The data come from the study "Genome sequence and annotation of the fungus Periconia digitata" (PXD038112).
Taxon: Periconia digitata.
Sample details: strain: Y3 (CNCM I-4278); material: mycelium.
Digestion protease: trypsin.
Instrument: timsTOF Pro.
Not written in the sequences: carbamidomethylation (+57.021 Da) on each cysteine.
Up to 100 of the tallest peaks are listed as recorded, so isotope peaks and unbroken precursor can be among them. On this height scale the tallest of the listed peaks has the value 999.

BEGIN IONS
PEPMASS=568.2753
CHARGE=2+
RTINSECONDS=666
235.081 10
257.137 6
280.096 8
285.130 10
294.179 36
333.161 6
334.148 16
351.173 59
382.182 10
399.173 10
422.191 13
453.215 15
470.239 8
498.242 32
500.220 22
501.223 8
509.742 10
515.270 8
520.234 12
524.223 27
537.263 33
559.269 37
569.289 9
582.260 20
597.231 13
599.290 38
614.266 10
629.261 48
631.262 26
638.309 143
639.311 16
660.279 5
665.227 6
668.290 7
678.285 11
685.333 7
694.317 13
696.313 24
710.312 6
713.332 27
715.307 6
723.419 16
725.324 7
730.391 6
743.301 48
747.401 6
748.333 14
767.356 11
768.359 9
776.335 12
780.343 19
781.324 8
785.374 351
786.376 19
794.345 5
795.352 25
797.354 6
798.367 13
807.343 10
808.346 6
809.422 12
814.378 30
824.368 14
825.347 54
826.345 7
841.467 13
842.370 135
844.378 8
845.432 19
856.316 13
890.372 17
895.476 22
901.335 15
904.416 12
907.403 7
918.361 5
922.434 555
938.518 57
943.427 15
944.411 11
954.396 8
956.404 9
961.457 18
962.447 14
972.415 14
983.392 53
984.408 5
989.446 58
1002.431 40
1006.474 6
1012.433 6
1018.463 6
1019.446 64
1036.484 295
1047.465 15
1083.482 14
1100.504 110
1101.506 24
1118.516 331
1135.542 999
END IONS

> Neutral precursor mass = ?
1134.536 Da, from (m/z − 1.00728) × 2.

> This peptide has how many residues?
9 residues.

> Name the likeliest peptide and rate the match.
VNHFTNEFK
P(correct): 0.99

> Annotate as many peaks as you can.
294.179: y_2
537.263: y_4
638.309: y_5
785.374: y_6
922.434: y_7
1036.484: y_8
351.173: b_3
498.242: b_4
599.290: b_5
713.332: b_6
842.370: b_7
989.446: b_8
520.234: y_4-NH3
904.416: y_7-H2O
1018.463: y_8-H2O
1019.446: y_8-NH3
509.742: y_8-H2O^2
333.161: b_3-H2O
334.148: b_3-NH3
582.260: b_5-NH3
824.368: b_7-H2O
825.347: b_7-NH3
972.415: b_8-NH3
685.333: a_6
814.378: a_7
559.269: parent-H2O^2
1135.542: parent
257.137: internal HF-CO
285.130: internal HF
399.173: internal NHF
500.220: internal NHFT
501.223: internal NHFT isotope
639.311: y_5 isotope
786.376: y_6 isotope
826.345: b_7-NH3 isotope

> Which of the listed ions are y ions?
y2, y4, y5, y6, y7 and y8.

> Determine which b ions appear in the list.
b3, b4, b5, b6, b7 and b8.

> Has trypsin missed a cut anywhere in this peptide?
Missed sites: 0.